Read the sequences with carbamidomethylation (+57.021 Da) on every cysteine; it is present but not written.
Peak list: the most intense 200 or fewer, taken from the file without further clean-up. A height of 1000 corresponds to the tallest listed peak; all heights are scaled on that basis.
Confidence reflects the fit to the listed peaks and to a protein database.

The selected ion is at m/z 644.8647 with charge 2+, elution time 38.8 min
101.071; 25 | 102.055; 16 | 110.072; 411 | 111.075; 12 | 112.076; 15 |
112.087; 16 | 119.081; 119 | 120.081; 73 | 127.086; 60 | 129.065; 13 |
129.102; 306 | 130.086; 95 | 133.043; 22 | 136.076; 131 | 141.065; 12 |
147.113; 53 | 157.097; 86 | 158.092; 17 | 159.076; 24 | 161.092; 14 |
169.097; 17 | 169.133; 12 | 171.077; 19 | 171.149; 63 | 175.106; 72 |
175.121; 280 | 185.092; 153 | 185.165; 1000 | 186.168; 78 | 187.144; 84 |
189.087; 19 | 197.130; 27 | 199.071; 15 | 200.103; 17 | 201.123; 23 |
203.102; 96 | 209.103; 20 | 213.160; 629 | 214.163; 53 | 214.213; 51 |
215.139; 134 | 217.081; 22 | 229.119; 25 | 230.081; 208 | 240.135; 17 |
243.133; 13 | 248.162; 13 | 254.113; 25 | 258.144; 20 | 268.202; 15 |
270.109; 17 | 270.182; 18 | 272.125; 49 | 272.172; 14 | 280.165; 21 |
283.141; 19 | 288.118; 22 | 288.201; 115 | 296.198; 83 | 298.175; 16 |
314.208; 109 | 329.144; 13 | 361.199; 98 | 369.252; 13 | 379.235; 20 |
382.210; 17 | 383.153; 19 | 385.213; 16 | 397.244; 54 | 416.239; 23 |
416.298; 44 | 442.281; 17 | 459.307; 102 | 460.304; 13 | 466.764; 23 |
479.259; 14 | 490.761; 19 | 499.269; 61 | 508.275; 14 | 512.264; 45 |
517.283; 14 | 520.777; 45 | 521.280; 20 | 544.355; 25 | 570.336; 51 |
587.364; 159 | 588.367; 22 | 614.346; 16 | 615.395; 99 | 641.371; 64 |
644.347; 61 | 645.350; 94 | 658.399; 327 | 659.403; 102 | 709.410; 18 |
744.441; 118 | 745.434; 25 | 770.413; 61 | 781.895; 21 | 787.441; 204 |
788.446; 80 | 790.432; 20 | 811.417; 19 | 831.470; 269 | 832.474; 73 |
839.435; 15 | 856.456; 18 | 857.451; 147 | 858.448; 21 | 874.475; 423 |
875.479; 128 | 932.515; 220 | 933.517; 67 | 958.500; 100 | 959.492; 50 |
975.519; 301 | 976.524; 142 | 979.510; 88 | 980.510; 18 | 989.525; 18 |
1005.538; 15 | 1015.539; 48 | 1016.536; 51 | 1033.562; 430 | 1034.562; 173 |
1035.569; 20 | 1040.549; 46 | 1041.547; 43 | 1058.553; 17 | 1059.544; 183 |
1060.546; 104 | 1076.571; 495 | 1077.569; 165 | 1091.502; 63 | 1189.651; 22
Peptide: VLTTSEAQK[Carbamyl]LR [90%]
Mods: carbamylation on K9
Molecular formula: C54H97N17O19
Precursor error: +0.1 ppm
Explained intensity: 58%
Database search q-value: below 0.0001
Source protein: Uncharacterized protein (DPMN_176532, A0A9D4E9N2)
Protein positions: 821-831
Observed mass: 1287.715 Da
Order not fixed by the main ion series: none
Peaks accounted for: 101.071 Imm-Q, 102.055 Imm-E, 112.087 Imm-R-NH3, 158.092 y1-NH3, 161.092 internal TS-CO, 171.077 internal TS-H2O, 175.106 internal TT-CO, 175.121 y1, 185.092 internal TT-H2O, 185.165 a2, 186.168 a2+i, 187.144 internal LT-CO, 189.087 internal TS, 197.130 internal LT-H2O, 199.071 internal SE-H2O, 200.103 internal AQ, 203.102 internal TT, 213.160 b2, 214.163 b2+i, 215.139 internal LT, 217.081 internal SE, 270.109 internal SEA-H2O, 288.118 internal SEA, 288.201 y2, 296.198 b3-H2O, 314.208 b3, 329.144 internal EAQ, 397.244 b4-H2O, 442.281 y3-NH3, 459.307 y3, 479.259 y8-H2O^2, 570.336 y4-NH3, 587.364 y4, 588.367 y4+i, 641.371 y5-NH3, 658.399 y5, 659.403 y5+i, 770.413 y6-NH3, 787.441 y6, 788.446 y6+i, 856.456 y7-H2O, 857.451 y7-NH3, 858.448 y7-NH3+i, 874.475 y7, 875.479 y7+i, 958.500 y8-NH3, 975.519 y8, 976.524 y8+i, 1058.553 y9-H2O, 1059.544 y9-NH3, 1060.546 y9-NH3+i, 1076.571 y9, 1077.569 y9+i, 1189.651 y10

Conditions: The biological material was derived from Dreissena polymorpha. Digest: trypsin. Acquisition was done on Q Exactive HF.